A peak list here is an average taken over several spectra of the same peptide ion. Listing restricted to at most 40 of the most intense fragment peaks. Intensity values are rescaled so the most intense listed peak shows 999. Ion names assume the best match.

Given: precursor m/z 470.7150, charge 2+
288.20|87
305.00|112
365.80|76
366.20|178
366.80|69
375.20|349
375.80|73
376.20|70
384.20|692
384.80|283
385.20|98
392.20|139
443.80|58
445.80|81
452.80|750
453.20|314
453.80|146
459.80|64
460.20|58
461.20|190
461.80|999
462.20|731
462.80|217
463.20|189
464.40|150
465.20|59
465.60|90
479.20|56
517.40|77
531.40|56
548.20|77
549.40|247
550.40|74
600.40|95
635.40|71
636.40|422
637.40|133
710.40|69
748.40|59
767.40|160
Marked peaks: 288.20 -> y2 | 375.20 -> y3 | 549.40 -> y5 | 636.40 -> y6 | 767.40 -> y7 | 384.20 -> y7++ | 305.00 -> b2 | 392.20 -> b3 | 479.20 -> b4 | 531.40 -> y5-H2O | 461.20 -> b4-H2O | 548.20 -> b5-H2O | 635.40 -> b6-H2O | 748.40 -> b7-H2O | 461.80 -> prec-H2O++ | 550.40 -> y5 13C | 637.40 -> y6 13C
Top candidate: [Acetyl]-MMSSSSIR - firm, 99%
Intensity explained: 50%; Residues whose order the peaks leave open: I7-R8

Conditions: The sample is from Danio rerio. Fragmentation used: CID. Fragment m/z values are accurate only to about 0.5.